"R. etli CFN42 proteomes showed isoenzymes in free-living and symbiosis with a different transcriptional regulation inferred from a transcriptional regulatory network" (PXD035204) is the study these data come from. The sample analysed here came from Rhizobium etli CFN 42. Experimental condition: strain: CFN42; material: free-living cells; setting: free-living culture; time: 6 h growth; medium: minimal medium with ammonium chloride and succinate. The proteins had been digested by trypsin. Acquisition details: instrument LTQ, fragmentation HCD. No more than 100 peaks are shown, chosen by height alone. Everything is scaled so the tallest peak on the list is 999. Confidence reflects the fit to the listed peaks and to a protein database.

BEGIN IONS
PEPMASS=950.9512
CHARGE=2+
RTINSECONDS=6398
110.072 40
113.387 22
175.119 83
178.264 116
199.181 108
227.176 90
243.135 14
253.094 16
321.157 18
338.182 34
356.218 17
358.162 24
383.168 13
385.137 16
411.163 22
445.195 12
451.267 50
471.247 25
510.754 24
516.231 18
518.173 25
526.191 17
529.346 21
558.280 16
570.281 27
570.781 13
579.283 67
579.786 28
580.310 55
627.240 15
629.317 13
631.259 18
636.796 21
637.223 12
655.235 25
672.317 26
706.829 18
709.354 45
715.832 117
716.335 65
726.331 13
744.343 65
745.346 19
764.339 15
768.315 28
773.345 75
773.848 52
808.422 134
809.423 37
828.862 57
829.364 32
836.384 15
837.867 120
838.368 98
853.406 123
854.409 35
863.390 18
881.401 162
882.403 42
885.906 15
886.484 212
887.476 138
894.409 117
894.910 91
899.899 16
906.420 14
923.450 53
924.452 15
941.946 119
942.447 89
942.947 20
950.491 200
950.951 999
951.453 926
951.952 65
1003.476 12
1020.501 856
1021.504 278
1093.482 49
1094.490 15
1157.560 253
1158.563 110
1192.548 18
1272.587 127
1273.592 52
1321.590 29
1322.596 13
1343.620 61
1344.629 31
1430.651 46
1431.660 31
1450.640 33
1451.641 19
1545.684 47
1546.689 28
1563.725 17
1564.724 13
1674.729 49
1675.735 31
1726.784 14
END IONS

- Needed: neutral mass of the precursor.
  The calculation (m/z − 1.00728) × 2 returns 1899.888 Da.

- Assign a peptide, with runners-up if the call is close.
  ILEDSADHPDVEELYR
Estimated probability: 99%
Other possibilities: none found

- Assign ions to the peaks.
  p++: 950.951
p++ 13C: 951.453
y8: 1020.501
y8 13C: 1021.504
y9: 1157.560
b8: 881.401
y6: 808.422
y10: 1272.587
a8: 853.406
y14++: 837.867
p-H2O++: 941.946
y15++: 894.409
y12++: 715.832
y9 13C: 1158.563
a2: 199.181
y14++ 13C: 838.368
y15++ 13C: 894.910
b2: 227.176
p-H2O++ 13C: 942.447
y1: 175.119
y13++: 773.345
y9++: 579.283
b7: 744.343
y12++ 13C: 716.335
p++ 13C2: 951.952
y11: 1343.620
y14-H2O++: 828.862
y4: 580.310
y7: 923.450
y13++ 13C: 773.848
y10 13C: 1273.592
y3: 451.267
b10: 1093.482
y14: 1674.729
y13: 1545.684
y12: 1430.651
y5: 709.354
b8 13C: 882.403
immonium H: 110.072
y6 13C: 809.423
a8 13C: 854.409
y2: 338.182
b13: 1450.640
y14-H2O++ 13C: 829.364
y11 13C: 1344.629
y14 13C: 1675.735
y12 13C: 1431.660
b12: 1321.590
y13 13C: 1546.689
y9++ 13C: 579.786
y9-H2O++: 570.281
y11++: 672.317
b4: 471.247
int. LED: 358.162
y8++: 510.754
int. SADH: 411.163
y10++: 636.796
p-H2O++ 13C2: 942.947
b13 13C: 1451.641
b7 13C: 745.346
y12-H2O++: 706.829
y2-NH3: 321.157
b8-H2O: 863.390
b11: 1192.548
b3: 356.218
b14: 1563.725
b5: 558.280
int. DH: 253.094
y7 13C: 924.452
b10 13C: 1094.490
y13-H2O++: 764.339
b15: 1726.784
int. LE: 243.135
y7-NH3: 906.420
b6: 629.317
b12 13C: 1322.596
b7-H2O: 726.331
b14 13C: 1564.724
y9-H2O++ 13C: 570.781
y8-NH3: 1003.476
int. LEDS: 445.195

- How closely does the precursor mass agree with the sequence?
  Calculated m/z: 950.9498; error: +1.5 ppm.

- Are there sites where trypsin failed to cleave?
  None present.

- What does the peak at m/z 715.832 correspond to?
  That's y12++ at m/z 715.832, in other words the last 12 residues (SADHPDVEELYR), charge 2+.